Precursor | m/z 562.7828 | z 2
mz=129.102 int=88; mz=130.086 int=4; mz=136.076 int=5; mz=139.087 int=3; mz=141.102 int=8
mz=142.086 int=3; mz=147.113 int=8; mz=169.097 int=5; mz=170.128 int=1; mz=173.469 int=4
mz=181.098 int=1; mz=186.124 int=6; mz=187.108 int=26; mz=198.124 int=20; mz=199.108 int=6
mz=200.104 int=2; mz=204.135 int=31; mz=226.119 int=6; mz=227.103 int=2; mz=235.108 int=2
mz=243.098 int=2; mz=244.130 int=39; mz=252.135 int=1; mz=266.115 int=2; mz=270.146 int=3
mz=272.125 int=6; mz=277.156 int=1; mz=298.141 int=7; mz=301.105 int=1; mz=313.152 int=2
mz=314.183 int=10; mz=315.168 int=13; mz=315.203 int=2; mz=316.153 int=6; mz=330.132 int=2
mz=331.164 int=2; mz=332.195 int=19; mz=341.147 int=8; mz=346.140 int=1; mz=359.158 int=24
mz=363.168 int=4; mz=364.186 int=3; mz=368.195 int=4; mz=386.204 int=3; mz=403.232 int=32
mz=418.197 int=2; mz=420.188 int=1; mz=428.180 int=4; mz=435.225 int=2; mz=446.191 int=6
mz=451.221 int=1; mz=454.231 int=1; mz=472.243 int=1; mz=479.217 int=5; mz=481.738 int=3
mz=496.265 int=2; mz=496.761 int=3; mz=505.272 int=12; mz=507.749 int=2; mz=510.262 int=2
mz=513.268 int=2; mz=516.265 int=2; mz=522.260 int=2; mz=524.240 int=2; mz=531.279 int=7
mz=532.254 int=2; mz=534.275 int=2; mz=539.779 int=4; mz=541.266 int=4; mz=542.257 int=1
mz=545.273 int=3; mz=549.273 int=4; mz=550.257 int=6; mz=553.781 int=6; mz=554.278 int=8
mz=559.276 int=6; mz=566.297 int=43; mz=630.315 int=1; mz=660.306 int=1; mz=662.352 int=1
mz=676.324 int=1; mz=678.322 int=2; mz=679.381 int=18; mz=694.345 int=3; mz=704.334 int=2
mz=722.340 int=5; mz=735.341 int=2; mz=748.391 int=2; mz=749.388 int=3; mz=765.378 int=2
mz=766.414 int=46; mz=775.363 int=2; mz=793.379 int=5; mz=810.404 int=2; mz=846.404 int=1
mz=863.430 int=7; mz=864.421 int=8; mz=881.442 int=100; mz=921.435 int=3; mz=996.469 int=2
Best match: GK[Carboxymethyl]DSLYAQGK - 0.75
Explained peaks: 129.10 = y1-H2O; 130.09 = y1-NH3; 136.08 = imm. Y; 147.11 = y1; 186.12 = y2-H2O; 187.11 = y2-NH3; 200.10 = AQ internal; 204.14 = y2; 226.12 = b2-H2O; 227.10 = b2-NH3; 235.11 = YA internal; 244.13 = b2; 277.16 = LY internal; 298.14 = DSL-H2O internal; 314.18 = y3-H2O; 315.17 = y3-NH3; 316.15 = DSL internal; 331.16 = a3; 332.20 = y3; 341.15 = b3-H2O; 359.16 = b3; 363.17 = YAQ internal; 364.19 = SLY internal; 386.20 = y4-NH3; 403.23 = y4; 418.20 = a4; 420.19 = YAQG internal; 428.18 = b4-H2O; 435.23 = SLYA internal; 446.19 = b4; 479.22 = DSLY internal; 531.28 = a5; 534.28 = y9(2+); 541.27 = b5-H2O; 549.27 = y5-NH3; 553.78 = prec-H2O(2+); 554.28 = prec-NH3(2+); 559.28 = b5; 566.30 = y5; 662.35 = y6-NH3; 679.38 = y6; 694.35 = a6; 704.33 = b6-H2O; 722.34 = b6; 749.39 = y7-NH3; 765.38 = a7; 766.41 = y7; 775.36 = b7-H2O; 793.38 = b7; 863.43 = y8-H2O; 864.42 = y8-NH3; 881.44 = y8; 921.44 = b8

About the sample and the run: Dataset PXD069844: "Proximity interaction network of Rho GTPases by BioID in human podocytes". The origin of the sample is Homo sapiens. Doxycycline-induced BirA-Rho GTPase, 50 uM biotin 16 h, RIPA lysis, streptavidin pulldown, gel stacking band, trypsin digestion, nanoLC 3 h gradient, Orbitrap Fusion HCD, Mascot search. Conditions of this sample: material: immortalized podocytes, streptavidin pulldown; treatment: BioID bait Rac1; genotype: nucleotide-free mutant. For digestion, trypsin was used. Spectra were acquired on Orbitrap Fusion.